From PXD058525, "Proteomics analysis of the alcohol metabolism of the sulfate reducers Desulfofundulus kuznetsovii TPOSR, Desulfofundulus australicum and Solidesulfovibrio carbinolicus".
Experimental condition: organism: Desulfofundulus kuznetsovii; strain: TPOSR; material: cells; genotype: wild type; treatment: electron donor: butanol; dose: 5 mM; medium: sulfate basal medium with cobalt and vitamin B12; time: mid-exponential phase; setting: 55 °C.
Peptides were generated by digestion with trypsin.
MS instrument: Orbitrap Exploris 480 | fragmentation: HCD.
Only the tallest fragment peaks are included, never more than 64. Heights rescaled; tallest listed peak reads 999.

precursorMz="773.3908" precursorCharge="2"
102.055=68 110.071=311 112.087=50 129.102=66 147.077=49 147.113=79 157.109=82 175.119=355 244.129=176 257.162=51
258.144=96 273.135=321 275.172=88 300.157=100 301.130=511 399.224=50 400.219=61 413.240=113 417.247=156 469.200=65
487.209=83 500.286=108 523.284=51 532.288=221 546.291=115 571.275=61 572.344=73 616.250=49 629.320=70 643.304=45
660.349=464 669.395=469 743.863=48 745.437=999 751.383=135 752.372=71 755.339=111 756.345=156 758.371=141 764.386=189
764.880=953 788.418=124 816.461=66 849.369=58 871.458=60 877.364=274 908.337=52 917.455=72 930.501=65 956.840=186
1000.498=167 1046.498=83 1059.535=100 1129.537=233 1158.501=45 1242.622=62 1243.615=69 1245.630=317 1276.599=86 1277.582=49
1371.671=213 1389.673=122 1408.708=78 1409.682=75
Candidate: RITEEELEELER, 99%
Elemental formula: C64H108N18O26 | Calculated mass: 1544.7682 Da | Matched intensity: 36% | Bonds covered: 10 of 11 | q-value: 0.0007 | Cleavage: one end was not made by the enzyme | Residues the ladder does not order: T3-E4
Ions assigned:
102.055=68(imm(E)) 110.071=311(?) 112.087=50(imm(R-NH3)) 129.102=66(?) 147.077=49(?) 147.113=79(?) 157.109=82(y1-H2O) 175.119=355(y1) 244.129=176(?) 257.162=51(?)
258.144=96(?) 273.135=321(?) 275.172=88(?) 300.157=100(?) 301.130=511(?) 399.224=50(?) 400.219=61(y3-NH3) 413.240=113(?) 417.247=156(y3) 469.200=65(?)
487.209=83(?) 500.286=108(b4) 523.284=51(?) 532.288=221(?) 546.291=115(y4) 571.275=61(?) 572.344=73(?) 616.250=49(?) 629.320=70(b5) 643.304=45(?)
660.349=464(?) 669.395=469(?) 743.863=48(?) 745.437=999(?) 751.383=135(?) 752.372=71(?) 755.339=111(?) 756.345=156(?) 758.371=141(b6) 764.386=189(precursor-H2O++)
764.880=953(precursor-NH3++) 788.418=124(y6) 816.461=66(?) 849.369=58(?) 871.458=60(b7) 877.364=274(?) 908.337=52(?) 917.455=72(y7) 930.501=65(?) 956.840=186(?)
1000.498=167(b8) 1046.498=83(y8) 1059.535=100(?) 1129.537=233(b9) 1158.501=45(y9-NH3) 1242.622=62(b10) 1243.615=69(?) 1245.630=317(?) 1276.599=86(y10) 1277.582=49(?)
1371.671=213(b11) 1389.673=122(y11) 1408.708=78(?) 1409.682=75(?)